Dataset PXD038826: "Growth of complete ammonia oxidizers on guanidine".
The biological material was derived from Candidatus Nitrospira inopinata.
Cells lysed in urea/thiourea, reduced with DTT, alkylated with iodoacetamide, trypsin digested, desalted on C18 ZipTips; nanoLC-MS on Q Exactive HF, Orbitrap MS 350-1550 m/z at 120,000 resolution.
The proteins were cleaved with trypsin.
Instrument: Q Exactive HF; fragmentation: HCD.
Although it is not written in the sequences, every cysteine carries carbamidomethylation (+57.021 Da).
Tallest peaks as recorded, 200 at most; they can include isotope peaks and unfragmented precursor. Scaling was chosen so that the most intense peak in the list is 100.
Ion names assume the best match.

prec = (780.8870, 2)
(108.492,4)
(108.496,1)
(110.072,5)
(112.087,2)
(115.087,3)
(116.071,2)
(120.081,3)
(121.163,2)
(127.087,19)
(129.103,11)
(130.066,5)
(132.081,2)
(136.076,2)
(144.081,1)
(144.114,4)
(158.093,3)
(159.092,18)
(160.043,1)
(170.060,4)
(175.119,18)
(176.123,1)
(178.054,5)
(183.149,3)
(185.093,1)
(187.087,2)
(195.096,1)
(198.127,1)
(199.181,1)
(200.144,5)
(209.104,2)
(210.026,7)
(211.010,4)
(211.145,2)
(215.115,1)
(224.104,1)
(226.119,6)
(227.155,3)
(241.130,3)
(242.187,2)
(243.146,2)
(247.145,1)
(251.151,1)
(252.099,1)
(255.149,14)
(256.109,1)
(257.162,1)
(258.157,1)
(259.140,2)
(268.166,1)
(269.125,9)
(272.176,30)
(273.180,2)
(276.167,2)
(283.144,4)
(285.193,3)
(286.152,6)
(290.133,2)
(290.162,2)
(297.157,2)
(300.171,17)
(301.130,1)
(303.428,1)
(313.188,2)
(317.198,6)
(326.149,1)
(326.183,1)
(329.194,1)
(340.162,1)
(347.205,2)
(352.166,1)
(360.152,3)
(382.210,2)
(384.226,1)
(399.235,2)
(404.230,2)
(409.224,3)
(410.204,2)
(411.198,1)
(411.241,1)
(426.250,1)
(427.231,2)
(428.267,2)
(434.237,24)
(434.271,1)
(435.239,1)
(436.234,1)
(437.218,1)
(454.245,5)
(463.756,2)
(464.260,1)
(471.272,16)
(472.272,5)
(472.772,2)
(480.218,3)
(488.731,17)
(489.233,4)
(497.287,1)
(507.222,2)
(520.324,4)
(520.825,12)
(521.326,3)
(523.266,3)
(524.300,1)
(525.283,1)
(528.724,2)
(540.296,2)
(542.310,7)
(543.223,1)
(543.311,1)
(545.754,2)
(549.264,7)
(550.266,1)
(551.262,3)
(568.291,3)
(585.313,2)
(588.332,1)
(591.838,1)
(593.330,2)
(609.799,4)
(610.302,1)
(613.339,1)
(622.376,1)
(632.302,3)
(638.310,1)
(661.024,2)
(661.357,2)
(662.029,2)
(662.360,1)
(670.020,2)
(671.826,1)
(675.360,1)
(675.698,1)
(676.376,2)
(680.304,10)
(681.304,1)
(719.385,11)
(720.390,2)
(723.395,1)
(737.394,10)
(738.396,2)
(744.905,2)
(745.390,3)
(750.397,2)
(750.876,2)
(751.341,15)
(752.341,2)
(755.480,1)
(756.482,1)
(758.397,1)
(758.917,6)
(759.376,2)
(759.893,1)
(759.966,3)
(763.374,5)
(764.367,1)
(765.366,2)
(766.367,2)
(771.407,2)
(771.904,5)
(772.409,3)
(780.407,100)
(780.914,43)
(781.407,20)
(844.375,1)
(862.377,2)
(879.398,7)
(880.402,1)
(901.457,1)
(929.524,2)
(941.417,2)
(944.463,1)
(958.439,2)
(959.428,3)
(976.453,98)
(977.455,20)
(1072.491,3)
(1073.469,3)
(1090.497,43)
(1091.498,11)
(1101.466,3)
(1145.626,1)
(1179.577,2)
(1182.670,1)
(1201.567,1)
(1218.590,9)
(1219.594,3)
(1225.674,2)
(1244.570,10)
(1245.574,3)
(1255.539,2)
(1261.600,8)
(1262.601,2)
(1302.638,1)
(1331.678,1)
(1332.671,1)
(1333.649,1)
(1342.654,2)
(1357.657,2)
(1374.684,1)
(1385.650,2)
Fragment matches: 175.12 (y1 +R), 276.17 (y2 +T), 347.21 (y3 +A), 434.24 (y4 +S), 549.26 (y5 +D), 680.30 (y6 +M), 751.34 (y7 +A), 879.40 (y8 +Q), 976.45 (y9 +P), 488.73 (y9²⁺), 1090.50 (y10 +N), 545.75 (y10²⁺), 1261.60 (y11 +K(carb)), 1374.68 (y12 +L), 300.17 (b2 +WL), 471.27 (b3 +K(carb)), 585.31 (b4 +N), 158.09 (y1-NH3), 258.16 (y2-H2O), 259.14 (y2-NH3), 329.19 (y3-H2O), 862.38 (y8-NH3), 958.44 (y9-H2O), 959.43 (y9-NH3), 480.22 (y9-NH3²⁺), 1072.49 (y10-H2O), 1073.47 (y10-NH3), 1244.57 (y11-NH3), 1357.66 (y12-NH3), 454.25 (b3-NH3), 568.29 (b4-NH3), 272.18 (a2), 226.12 (PQ internal), 285.19 (LK(carb) internal), 286.15 (K(carb)N internal), 297.16 (PQA internal), 340.16 (NPQ internal), 399.24 (LK(carb)N internal), 411.20 (NPQA internal), 543.22 (PQAMD internal), 112.09 (immonium R-NH3), 159.09 (immonium W), 176.12 (y1 13C), 273.18 (a2 13C), 435.24 (y4 13C), 472.27 (b3 13C), 489.23 (y9²⁺ 13C), 550.27 (y5 13C), 681.30 (y6 13C), 752.34 (y7 13C), 880.40 (y8 13C), 977.46 (y9 13C), 1091.50 (y10 13C), 1245.57 (y11-NH3 13C), 1262.60 (y11 13C)
Rank 1: WLK(carb)NPQAMDSATR
Match confidence: 90%
Modified residues: carbamylation on K3
Formula: C66H105N21O21S
Calculated mass: 1559.7515 Da
Neutral mass: 1559.759 Da